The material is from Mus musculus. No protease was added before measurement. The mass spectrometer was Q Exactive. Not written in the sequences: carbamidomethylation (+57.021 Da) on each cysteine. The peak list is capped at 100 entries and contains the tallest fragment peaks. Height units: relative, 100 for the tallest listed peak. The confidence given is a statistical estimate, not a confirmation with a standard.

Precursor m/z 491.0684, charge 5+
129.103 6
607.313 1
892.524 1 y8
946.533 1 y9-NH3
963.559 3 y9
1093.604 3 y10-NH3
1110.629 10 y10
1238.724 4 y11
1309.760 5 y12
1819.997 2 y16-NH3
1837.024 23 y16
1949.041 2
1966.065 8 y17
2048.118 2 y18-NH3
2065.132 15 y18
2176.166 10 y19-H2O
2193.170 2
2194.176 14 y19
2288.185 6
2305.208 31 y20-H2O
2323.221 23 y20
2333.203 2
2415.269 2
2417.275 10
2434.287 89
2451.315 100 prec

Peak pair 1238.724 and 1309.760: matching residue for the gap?
Measured gap 71.036 versus residue mass 71.037: a match to alanine (A).

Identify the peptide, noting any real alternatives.
KEEVEFRSHAKFAGPRPRGPR, almost certain

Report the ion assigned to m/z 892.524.
Peak m/z 892.524 -> y8: the last 8 residues (GPRPRGPR), charge 1+.